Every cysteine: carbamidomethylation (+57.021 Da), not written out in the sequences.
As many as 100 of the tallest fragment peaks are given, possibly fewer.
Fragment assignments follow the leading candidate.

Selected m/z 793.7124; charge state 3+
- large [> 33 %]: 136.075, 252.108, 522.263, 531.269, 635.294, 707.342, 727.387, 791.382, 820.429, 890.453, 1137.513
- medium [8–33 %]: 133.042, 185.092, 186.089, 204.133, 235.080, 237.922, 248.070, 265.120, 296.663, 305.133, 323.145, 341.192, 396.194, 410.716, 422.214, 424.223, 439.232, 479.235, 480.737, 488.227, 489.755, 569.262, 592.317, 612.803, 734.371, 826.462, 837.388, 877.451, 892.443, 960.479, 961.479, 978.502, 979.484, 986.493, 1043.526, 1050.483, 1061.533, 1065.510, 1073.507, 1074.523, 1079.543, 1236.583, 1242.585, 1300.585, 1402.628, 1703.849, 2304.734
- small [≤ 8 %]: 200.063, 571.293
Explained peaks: 204.133 is y2 +GK; 341.192 is y3 +H; 488.227 is y4 +M[Oxidation]; 635.294 is y5 +F; 734.371 is y6 +V; 791.382 is y7 +G; 396.194 is y7++; 890.453 is y8 +V; 1050.483 is y9 +C; 1137.513 is y10 +S; 569.262 is y10++; 1300.585 is y11 +Y; 252.108 is b2 +HN; 323.145 is b3 +A; 422.214 is b4 +V; 479.235 is b5 +G; 592.317 is b6 +I; 296.663 is b6++; 707.342 is b7 +D; 820.429 is b8 +L; 410.716 is b8++; 877.451 is b9 +G; 439.232 is b9++; 978.502 is b10 +T; 489.755 is b10++; 1079.543 is b11 +T; 571.293 is y5-CH4SO; 727.387 is y7-CH4SO; 1236.583 is y11-CH4SO; 235.080 is b2-NH3; 305.133 is b3-H2O; 960.479 is b10-H2O; 961.479 is b10-NH3; 1061.533 is b11-H2O; 531.269 is b11-H2O++; 612.803 is b12-H2O++; 186.089 is internal-NA; 248.070 is internal-SC; 265.120 is internal-TY; 133.042 is immonium C(cam); 136.075 is immonium Y
Likeliest peptide: HNAVGIDLGTTYSCVGVFM[Oxidation]HGK (prob. 99%)
Monoisotopic mass: 2378.1147 Da
Error: +0.3 ppm
Share of listed intensity explained: 82%
Bonds covered: 19 of 21
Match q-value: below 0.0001
Protein: Heat shock protein hsp-1 (hsp-1, P09446)
Position in protein: 4-25
Precursor neutral mass: 2378.115 Da

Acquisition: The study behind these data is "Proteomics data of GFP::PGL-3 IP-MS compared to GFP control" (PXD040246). Organism of origin: Caenorhabditis elegans. Experimental condition: material: embryos; treatment: heat stress (26 °C); extract: GFP-Trap immunoprecipitation. Protease used: trypsin. Which instrument and fragmentation? Orbitrap Exploris 480 and HCD.